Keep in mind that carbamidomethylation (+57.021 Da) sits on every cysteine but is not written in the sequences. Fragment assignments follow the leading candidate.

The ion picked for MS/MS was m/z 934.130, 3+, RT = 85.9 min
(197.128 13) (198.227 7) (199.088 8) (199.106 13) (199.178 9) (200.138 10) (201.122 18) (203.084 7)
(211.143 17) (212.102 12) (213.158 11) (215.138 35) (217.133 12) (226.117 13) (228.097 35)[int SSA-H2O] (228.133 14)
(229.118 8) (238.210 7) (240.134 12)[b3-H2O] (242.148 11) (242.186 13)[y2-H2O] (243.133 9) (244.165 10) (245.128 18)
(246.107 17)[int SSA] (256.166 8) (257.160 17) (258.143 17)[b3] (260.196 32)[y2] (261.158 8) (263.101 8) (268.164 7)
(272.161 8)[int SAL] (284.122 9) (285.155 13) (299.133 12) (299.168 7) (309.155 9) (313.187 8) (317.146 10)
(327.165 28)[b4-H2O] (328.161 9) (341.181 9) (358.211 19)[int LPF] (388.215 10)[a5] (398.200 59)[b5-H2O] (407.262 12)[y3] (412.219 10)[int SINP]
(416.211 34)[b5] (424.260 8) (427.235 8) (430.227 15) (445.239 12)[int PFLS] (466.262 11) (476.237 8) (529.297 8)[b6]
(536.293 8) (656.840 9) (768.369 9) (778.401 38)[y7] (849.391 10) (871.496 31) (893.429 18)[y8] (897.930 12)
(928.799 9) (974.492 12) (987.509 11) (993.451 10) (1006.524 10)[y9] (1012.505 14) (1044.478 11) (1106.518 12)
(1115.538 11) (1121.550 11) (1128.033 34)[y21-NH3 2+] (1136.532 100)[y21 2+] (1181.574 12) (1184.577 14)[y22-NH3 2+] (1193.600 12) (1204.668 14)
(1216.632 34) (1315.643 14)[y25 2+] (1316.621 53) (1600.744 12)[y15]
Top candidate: AVSSALPFLSINPTSGVDLDNAGEFLK plus a calcium ion in place of two protons (+37.947 Da), site not determined (prob. 0.40)
Observed mass: 2799.368 Da

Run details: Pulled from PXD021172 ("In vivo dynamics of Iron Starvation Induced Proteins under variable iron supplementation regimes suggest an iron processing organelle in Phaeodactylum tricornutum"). The biological material was derived from Phaeodactylum tricornutum. Conditions of this sample: material: cells. Proteins were digested with trypsin. MS/MS acquired on Q Exactive Plus.